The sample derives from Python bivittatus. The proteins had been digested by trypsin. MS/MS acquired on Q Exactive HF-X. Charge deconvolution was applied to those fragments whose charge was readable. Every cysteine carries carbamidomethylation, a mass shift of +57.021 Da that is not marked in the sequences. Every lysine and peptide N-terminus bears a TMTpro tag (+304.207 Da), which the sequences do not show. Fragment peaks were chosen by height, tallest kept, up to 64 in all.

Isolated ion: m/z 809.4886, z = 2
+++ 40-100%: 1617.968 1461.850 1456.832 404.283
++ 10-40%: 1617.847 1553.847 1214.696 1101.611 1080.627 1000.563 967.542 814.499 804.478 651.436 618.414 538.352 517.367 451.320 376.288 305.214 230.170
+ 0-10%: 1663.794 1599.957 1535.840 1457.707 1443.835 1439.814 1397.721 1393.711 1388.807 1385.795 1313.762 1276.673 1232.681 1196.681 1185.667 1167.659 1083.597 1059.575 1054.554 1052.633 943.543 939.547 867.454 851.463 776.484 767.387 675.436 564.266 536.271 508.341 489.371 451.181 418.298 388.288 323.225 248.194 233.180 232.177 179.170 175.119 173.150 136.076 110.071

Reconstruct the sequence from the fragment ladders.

Neutral precursor mass: 1616.963 Da, from m/z 809.4886 at charge 2+.

y series, reading in from the C-terminus, initial value water plus a proton (19.018):
y1 451.320: +432.302 = K(+304.21)
y2 538.352: +87.032 = S
y3 651.436: +113.084 = L/I
y4 814.499: +163.063 = Y
y5 943.543: +129.044 = E
y6 1000.563: +57.020 = G
y7 1101.611: +101.048 = T
y8 1214.696: +113.085 = L/I
Mass difference, last y ion to MH+: 403.27 = V with the terminal +304.21

With a proton (1.007) as the starting point, the b ladder from the N-terminus reads:
b1 404.283: +403.276 = V with the terminal +304.21
b2 517.367: +113.084 = L/I
b3 618.414: +101.047 = T
b4 675.436: +57.022 = G
b5 804.478: +129.042 = E
b6 967.542: +163.064 = Y
b7 1080.627: +113.085 = L/I
b8 1167.659: +87.032 = S
The last b ion falls 432.30 short of MH+ minus water, which corresponds to K(+304.21)

The assignment is VLTGEYISK, and calculation gives its mass as 1616.963 Da. These steps cannot tell L from I.

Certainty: 0.99
Assignments:
m/z 451.320: y1
m/z 538.352: y2
m/z 651.436: y3
m/z 814.499: y4
m/z 943.543: y5
m/z 1000.563: y6
m/z 1101.611: y7
m/z 1214.696: y8
m/z 404.283: b1
m/z 517.367: b2
m/z 618.414: b3
m/z 675.436: b4
m/z 804.478: b5
m/z 967.542: b6
m/z 1080.627: b7
m/z 1167.659: b8
m/z 1083.597: y7-H2O
m/z 1196.681: y8-H2O
m/z 376.288: a1
m/z 489.371: a2
m/z 776.484: a5
m/z 939.547: a6
m/z 1052.633: a7
m/z 1617.968: p
m/z 451.181: internal TGEY
m/z 136.076: immonium Y
m/z 305.214: cleaved tag